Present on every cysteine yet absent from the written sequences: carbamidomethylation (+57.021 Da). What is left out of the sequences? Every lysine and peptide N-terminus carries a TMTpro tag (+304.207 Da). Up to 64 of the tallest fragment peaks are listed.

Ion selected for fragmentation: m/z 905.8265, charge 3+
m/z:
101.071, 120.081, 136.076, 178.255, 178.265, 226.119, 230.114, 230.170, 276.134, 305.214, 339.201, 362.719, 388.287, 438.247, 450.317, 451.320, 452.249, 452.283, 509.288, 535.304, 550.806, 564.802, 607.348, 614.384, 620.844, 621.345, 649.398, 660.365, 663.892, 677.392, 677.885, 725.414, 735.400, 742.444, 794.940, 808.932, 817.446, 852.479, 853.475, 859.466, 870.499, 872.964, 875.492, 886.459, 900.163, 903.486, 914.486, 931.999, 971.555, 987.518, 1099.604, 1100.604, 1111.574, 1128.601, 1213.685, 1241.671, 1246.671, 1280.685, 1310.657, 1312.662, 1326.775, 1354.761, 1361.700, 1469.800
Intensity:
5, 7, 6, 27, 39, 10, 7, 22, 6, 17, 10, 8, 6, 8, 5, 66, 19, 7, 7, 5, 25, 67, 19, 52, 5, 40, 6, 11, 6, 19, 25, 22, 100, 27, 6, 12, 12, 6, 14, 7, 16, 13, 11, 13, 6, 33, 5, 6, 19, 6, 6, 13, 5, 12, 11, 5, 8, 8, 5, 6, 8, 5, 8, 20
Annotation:
| m/z | ion |
|---|---|
| 451.320 | y1 +K |
| 614.384 | y2 +Y |
| 742.444 | y3 +Q |
| 870.499 | y4 +Q |
| 971.555 | y5 +T |
| 1099.604 | y6 +Q |
| 1246.671 | y7 +F |
| 1361.700 | y8 +D |
| 677.392 | b3 +RSE |
| 339.201 | b3 2+ |
| 903.486 | b5 +PE |
| 452.249 | b5 2+ |
| 1128.601 | b7 +PQ |
| 564.802 | b7 2+ |
| 1241.671 | b8 +I |
| 621.345 | b8 2+ |
| 1354.761 | b9 +L |
| 677.885 | b9 2+ |
| 1469.800 | b10 +D |
| 735.400 | b10 2+ |
| 808.932 | b11 2+ +F |
| 872.964 | b12 2+ +Q |
| 987.518 | b14 2+ +TQ |
| 725.414 | y3-NH3 |
| 853.475 | y4-NH3 |
| 660.365 | b3-NH3 |
| 886.459 | b5-NH3 |
| 1111.574 | b7-NH3 |
| 914.486 | b13-H2O 2+ |
| 649.398 | a3 |
| 875.492 | a5 |
| 1100.604 | a7 |
| 1213.685 | a8 |
| 1326.775 | a9 |
| 900.163 | p-NH3 3+ |
| 226.119 | internal-PQ |
| 230.114 | internal-QT |
| 276.134 | internal-FQ |
| 101.071 | Q immonium |
| 120.081 | F immonium |
| 136.076 | Y immonium |
| 305.214 | tag ion |
Putative peptide: RSEPEPQILDFQTQQYK (high)
Formula: C109[13C]14H193N27[15N]4O37 | Explained intensity: 76% | Observed mass: 2714.458 Da

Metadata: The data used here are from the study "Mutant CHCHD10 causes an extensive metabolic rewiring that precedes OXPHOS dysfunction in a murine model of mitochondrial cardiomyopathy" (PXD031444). organism=Mus musculus. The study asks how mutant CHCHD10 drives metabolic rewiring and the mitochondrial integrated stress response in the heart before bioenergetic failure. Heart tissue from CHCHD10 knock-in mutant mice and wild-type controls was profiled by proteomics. Conditions of this sample: material: heart. Cleaved with trypsin. Tandem mass spectra were obtained on Orbitrap Fusion Lumos by means of HCD fragmentation.